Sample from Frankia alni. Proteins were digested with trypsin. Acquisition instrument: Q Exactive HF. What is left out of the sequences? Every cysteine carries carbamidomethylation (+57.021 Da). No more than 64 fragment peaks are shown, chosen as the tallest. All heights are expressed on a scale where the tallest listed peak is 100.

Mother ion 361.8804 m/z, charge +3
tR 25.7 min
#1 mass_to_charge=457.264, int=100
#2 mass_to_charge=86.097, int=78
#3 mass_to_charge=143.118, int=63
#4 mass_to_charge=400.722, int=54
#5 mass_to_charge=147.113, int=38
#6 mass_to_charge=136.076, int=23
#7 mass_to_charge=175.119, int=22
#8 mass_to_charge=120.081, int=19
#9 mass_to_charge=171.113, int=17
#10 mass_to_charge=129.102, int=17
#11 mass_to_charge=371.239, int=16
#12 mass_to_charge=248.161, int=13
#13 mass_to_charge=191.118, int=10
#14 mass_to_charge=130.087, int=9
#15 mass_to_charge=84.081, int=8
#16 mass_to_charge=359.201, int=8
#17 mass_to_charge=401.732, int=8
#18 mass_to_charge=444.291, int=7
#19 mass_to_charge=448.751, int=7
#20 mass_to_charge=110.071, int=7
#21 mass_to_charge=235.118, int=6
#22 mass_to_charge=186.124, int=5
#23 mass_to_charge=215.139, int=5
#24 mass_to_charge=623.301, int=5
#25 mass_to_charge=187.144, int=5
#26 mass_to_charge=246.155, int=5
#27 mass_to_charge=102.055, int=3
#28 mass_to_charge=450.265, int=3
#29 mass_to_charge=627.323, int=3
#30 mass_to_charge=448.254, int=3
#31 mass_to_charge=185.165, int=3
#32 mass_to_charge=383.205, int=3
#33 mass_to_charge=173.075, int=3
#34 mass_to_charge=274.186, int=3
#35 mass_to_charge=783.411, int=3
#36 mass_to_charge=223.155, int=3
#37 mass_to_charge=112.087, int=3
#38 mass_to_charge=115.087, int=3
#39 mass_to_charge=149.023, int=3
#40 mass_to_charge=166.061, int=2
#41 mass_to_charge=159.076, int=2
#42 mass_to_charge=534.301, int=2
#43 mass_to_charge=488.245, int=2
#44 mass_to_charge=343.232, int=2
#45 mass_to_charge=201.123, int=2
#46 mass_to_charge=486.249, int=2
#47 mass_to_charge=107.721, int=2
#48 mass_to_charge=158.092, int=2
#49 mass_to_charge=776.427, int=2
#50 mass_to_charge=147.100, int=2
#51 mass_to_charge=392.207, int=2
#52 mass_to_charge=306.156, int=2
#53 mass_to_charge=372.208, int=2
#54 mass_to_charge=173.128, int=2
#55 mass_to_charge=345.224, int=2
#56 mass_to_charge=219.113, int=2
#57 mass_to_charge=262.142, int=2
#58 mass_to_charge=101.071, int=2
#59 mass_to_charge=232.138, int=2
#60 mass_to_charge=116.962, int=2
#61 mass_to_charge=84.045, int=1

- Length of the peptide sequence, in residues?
  Its length is 10 residues.

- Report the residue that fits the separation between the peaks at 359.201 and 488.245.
  Gap 129.044: glutamate (E), residue mass 129.043.

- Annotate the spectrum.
  175.119 = y1+; 359.201 = y3+; 488.245 = y4+; 372.208 = y6++; 400.722 = y7++; 457.264 = y8++; 171.113 = b2+; 158.092 = y1-NH3+; 627.323 = y5-NH3+; 783.411 = y7-NH3+; 392.207 = y7-NH3++; 448.254 = y8-H2O++; 448.751 = y8-NH3++; 143.118 = a2+; 383.205 = internal-REP; 84.045 = immonium E-H2O; 86.097 = immonium L/I; 102.055 = immonium E; 112.087 = immonium R-NH3

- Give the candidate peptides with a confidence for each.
  * GLLGVREPSR: very high, 99%

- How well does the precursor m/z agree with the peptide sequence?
  Calculation gives m/z 361.8805, hence an error of -0.2 ppm.

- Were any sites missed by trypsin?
  1 in total, after R6.

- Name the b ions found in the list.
  b2.

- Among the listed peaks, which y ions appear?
  y1, y3, y4, y6, y7 and y8.